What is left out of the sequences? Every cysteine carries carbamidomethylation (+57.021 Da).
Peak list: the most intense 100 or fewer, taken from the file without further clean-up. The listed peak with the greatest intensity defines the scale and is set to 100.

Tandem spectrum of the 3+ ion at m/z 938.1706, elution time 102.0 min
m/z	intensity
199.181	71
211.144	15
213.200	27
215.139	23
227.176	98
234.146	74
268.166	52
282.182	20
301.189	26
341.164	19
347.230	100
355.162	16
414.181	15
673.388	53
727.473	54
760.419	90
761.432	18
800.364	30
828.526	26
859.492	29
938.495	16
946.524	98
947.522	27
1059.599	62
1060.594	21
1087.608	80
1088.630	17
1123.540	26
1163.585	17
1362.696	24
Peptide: ILLTPMGQTGVEPLGAM(ox)GSDTPIAVLSK
How sure: high, 85%
Runners-up: something else - very low, 15%
Chemical formula: C123H210N30O40S2; Monoisotopic mass: 2811.4762 Da; Error: +4.9 ppm; Share of listed intensity explained: 52%; Bonds covered: 7 of 27; Order not shown by the fragments: L3-L14, G15-M17, G18-D20, P22-V25, S27-K28
What each peak is: 199.181 (a2+) | 211.144 (internal PL) | 215.139 (y4-NH3++) | 227.176 (b2+) | 234.146 (y2+) | 268.166 (internal PLG) | 282.182 (internal PIA) | 347.230 (y3+) | 414.181 (internal PMGQ) | 727.473 (y7+) | 828.526 (y8+) | 1087.608 (y11+) | 1362.696 (y14+)

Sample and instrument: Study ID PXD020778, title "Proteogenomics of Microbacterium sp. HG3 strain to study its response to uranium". organism=Microbacterium sp. Recorded for this sample: strain: HG3. The proteins underwent trypsin digestion. Data were collected on Q Exactive HF.